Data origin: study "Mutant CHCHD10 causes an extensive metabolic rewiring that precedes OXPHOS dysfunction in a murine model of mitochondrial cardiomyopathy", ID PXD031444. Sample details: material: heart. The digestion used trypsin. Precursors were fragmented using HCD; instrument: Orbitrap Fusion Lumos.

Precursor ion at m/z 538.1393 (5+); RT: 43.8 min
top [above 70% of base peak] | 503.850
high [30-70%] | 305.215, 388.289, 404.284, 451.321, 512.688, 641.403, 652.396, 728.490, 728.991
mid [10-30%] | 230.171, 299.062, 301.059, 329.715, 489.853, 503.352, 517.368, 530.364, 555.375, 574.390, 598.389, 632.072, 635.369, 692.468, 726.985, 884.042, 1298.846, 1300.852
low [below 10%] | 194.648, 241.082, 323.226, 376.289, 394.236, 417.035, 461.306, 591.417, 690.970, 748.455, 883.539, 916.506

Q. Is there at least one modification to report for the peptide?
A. Yes, specifically a TMTpro tag on the N-terminus, a TMTpro tag on K4, a TMTpro tag on K6 and a TMTpro tag on K13.

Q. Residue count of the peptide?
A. Its length is 13 residues.

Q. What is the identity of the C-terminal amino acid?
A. K = lysine.

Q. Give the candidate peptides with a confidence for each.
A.
1. [+304.2071]-VLGK[+304.2071]PK[+304.2071]QEELNSK[+304.2071] - almost certain

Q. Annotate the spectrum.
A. whole tag at 305.215, a1+ at 376.289, b1+ at 404.284, y1+ at 451.321, b4++ at 503.850, b6+++ at 512.688, b2+ at 517.368, internal K[+304.2071]P at 530.364, b7+++ at 555.375, b3+ at 574.390, b8+++ at 598.389, y3-NH3+ at 635.369, b9+++ at 641.403, y3+ at 652.396, y4-NH3+ at 748.455, internal PK[+304.2071]QEE at 916.506

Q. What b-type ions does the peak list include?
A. b1, b2, b3, b4, b6, b7, b8 and b9.